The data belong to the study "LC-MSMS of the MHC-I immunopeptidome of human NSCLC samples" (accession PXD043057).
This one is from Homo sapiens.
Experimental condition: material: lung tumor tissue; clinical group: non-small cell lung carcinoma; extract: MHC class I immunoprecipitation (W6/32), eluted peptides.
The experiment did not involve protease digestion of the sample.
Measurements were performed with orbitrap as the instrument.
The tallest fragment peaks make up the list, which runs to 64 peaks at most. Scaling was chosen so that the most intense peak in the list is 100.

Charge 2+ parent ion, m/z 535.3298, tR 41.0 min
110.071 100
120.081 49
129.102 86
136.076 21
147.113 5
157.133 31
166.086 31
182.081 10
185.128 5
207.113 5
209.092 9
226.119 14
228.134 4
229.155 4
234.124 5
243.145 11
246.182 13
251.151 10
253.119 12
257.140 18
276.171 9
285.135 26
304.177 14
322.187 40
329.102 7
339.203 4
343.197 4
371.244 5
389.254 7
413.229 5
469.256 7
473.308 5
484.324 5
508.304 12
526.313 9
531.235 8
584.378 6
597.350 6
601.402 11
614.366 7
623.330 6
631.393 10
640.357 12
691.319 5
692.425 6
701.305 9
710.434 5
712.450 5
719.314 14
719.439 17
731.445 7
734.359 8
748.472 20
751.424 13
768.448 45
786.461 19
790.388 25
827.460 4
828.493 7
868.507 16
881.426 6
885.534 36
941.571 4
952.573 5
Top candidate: ALHFKINKV (very strong)
Mods: none
Formula: C51H84N14O11
Theoretical neutral mass: 1068.6444 Da
Mass error: +0.6 ppm
Matched intensity: 52%
Backbone bonds with an ion: 7 of 8
Observed mass: 1068.645 Da
Peaks accounted for: 110.071: imm. H, 120.081: imm. F, 157.133: a2, 185.128: b2, 228.134: internal IN, 229.155: y2-NH3, 243.145: internal NK, 246.182: y2, 251.151: internal LH, 257.140: internal HF-CO, 276.171: internal FK, 285.135: internal HF, 304.177: b3-H2O, 322.187: b3, 343.197: y3-NH3, 389.254: internal FKI, 413.229: internal HFK, 469.256: b4, 473.308: y4, 484.324: internal KINK, 526.313: internal LHFK, 584.378: y5-NH3, 597.350: b5, 601.402: y5, 692.425: b6-H2O, 710.434: b6, 731.445: y6-NH3, 748.472: y6, 868.507: y7-NH3, 885.534: y7, 952.573: b8